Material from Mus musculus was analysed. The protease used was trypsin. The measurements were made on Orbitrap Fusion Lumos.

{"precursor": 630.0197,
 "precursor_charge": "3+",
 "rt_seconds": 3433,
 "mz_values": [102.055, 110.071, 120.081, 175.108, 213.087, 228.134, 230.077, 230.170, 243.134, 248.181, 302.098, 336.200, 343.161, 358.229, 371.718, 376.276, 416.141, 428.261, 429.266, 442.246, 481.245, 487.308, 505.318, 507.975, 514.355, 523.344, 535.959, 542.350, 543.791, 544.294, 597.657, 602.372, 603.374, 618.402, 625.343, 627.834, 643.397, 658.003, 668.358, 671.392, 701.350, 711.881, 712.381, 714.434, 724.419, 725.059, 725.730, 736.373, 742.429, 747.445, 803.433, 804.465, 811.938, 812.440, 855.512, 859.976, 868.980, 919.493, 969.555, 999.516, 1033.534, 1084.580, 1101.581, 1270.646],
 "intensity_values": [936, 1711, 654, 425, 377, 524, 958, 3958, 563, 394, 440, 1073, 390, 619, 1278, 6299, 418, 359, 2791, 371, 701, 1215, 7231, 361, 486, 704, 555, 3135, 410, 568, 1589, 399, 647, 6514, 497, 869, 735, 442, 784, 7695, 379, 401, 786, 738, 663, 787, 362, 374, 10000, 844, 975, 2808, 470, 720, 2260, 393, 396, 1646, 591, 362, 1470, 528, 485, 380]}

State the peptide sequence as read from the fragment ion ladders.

Precursor neutral mass is 1887.037 Da (m/z 630.0197, charge state 3+).

The y series is read from the C-terminus and starts from water plus a proton (19.018):
y1 376.276: +357.258 = K(+229.16)
y2 505.318: +129.042 = tentatively E
y3 618.402: +113.084 = L/I
y4 747.445: +129.043 = E
y5 804.465: +57.020 = G
y6 919.493: +115.028 = D
y7 1033.534: +114.041 = N
The whole peptide (MH+) lies 854.51 above the last y ion, matching a stretch that the mass alone does not identify

b ladder, starting at 1.007 for a proton, read from the N-terminus:
b ion 358.229: +357.222 = a gap (could be Q, or A + G, after taking off the terminal +229.16, in either order)
b ion 429.266: +71.037 = A
b ion 542.350: +113.084 = L/I
b ion 671.392: +129.042 = E
b ion 742.429: +71.037 = A
b ion 855.512: +113.083 = L/I
b ion 969.555: +114.043 = N
b ion 1084.580: +115.025 = D
b ion 1270.646: +186.066 = a gap (could be W, or A + D, or E + G, in either order)
Last b -> MH+ - H2O (whole peptide): 599.39 = a stretch that the mass alone does not identify

These steps get as far as [gap 357.222]ALEALNDGEL[gap 129.042]K[TMT6plex], leaving the gaps open. I and L are not distinguished.

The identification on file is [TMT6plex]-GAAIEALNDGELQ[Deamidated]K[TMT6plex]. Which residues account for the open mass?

357.222 = [TMT6plex]-GA (calculated 357.222)
129.042 = Q[Deamidated] (calculated 129.043)
The whole peptide comes to 1887.036 Da, against 1887.037 measured.

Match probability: 99%
Identified fragments: 102.055 is E immonium, 228.134 is internal LN, 230.077 is internal ND, 230.170 is intact tag, 243.134 is internal IE, 302.098 is internal DGE, 343.161 is internal LND, 358.229 is b2, 376.276 is y1, 416.141 is internal NDGE, 429.266 is b3, 487.308 is y2-H2O, 505.318 is y2, 514.355 is a4, 542.350 is b4, 618.402 is y3, 643.397 is a5, 671.392 is b5, 714.434 is a6, 724.419 is b6-H2O, 742.429 is b6, 747.445 is y4, 804.465 is y5, 855.512 is b7, 919.493 is y6, 969.555 is b8, 1033.534 is y7, 1084.580 is b9, 1270.646 is b11